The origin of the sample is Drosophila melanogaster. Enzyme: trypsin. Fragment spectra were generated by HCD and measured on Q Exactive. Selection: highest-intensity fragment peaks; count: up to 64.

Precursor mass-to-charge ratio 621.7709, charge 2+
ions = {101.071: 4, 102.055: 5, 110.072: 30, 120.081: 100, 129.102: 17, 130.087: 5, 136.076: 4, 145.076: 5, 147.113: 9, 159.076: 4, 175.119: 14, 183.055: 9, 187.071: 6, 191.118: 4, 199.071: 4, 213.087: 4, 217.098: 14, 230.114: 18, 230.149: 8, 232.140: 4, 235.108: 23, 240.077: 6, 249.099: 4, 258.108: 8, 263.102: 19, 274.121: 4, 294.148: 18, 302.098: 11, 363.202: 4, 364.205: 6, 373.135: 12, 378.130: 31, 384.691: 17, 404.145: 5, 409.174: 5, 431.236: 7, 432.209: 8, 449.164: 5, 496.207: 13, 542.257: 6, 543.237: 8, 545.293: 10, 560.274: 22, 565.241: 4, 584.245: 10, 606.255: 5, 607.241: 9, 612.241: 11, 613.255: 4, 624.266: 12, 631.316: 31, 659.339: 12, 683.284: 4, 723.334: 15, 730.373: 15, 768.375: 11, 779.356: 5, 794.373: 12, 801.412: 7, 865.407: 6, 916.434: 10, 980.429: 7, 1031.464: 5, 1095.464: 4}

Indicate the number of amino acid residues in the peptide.
11 amino acid residues.

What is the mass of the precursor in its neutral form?
By the relation M = (m/z − 1.00728) × 2, M is 1241.527 Da.

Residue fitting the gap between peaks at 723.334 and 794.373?
Gap: 71.039 | Match: alanine (A) | Residue mass: 71.037

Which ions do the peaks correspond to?
y1 147.113, y2 294.148, y3 409.174, y4 496.207, y5 624.266, y6 723.334, y7 794.373, y8 865.407, y9 980.429, y10 1095.464, b2 263.102, b3 378.130, b4 449.164, y1-H2O 129.102, y1-NH3 130.087, y2-CH4SO 230.149, y4-CH4SO 432.209, y5-H2O 606.255, y5-NH3 607.241, y6-CH4SO 659.339, y7-CH4SO 730.373, y8-CH4SO 801.412, y9-CH4SO 916.434, y10-CH4SO 1031.464, a2 235.108, precursor-NH3++ 613.255, internal-DA-CO 159.076, internal-DA 187.071, internal-DAA 258.108, internal-DDA 302.098, internal-DDAA 373.135, Imm-Q 101.071, Imm-F 120.081

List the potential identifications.
FDDAAVQSDM(ox)K
How sure: 99%

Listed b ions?
b2, b3 and b4.

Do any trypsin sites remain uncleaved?
There are none.

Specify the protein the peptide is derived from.
Heat shock 70 kDa protein cognate 4 (Hsc70-4, P11147), residues 78 to 88.

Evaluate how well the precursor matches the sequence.
The m/z should be 621.7690 in theory, so the error is +3.1 ppm.